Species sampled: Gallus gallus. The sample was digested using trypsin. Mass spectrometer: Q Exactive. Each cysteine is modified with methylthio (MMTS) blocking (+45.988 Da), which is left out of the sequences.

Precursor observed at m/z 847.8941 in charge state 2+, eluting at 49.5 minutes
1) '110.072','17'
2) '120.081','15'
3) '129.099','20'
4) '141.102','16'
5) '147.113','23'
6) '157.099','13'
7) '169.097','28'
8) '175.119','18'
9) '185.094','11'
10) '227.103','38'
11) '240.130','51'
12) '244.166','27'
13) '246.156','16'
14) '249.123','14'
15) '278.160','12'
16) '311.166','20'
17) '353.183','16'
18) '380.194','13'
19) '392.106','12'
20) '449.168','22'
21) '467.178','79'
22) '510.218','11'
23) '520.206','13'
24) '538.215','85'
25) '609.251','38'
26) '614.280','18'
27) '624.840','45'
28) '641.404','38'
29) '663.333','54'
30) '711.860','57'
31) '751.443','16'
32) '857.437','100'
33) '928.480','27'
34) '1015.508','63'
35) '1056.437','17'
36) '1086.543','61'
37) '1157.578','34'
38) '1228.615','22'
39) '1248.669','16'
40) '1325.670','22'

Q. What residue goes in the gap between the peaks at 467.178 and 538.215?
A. It works out to 71.037, which fits alanine (A) (residue mass 71.037).

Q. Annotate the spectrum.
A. 141.10 = internal PA-CO, 147.11 = y1+, 169.10 = internal PA, 227.10 = internal EP, 244.17 = y2+, 449.17 = b4-H2O+, 467.18 = b4+, 510.22 = a5+, 520.21 = b5-H2O+, 538.22 = b5+, 609.25 = b6+, 663.33 = y15++, 857.44 = y9+, 928.48 = y10+, 1015.51 = y11+, 1086.54 = y12+, 1157.58 = y13+, 1228.62 = y14+, 1325.67 = y15+

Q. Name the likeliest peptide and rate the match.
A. [Gln->pyro-Glu]-QEEPAAASAPAASSEAPK
Conf.: high
Other candidates: nothing close

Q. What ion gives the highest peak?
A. What appears at m/z 857.437 is y9+, namely the last 9 residues (PAASSEAPK), charge 1+.

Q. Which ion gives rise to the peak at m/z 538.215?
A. That peak, m/z 538.215, is b5+: the first 5 residues (QEEPA), charge 1+.